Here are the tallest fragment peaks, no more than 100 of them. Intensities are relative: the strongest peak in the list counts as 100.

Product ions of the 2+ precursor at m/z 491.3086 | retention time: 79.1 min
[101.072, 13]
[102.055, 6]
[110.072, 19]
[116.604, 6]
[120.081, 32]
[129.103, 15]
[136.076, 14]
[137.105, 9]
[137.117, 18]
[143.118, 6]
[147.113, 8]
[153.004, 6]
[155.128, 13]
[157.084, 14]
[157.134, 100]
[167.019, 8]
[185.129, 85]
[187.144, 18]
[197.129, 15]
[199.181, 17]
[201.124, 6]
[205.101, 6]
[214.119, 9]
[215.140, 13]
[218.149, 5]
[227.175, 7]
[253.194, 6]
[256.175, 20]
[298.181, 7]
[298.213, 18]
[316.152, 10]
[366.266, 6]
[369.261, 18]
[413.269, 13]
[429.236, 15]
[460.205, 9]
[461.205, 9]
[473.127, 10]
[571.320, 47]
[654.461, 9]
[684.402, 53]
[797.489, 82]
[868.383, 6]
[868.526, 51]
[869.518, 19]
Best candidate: not identified
Measured neutral mass: 980.603 Da

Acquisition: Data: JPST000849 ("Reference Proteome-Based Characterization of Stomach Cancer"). The sample comes from Homo sapiens. Experimental condition: strain: SNU-16; material: cells; health: stomach cancer; fraction: fraction 6. Digestion: trypsin. Tandem mass spectra were obtained on Q Exactive by means of HCD fragmentation.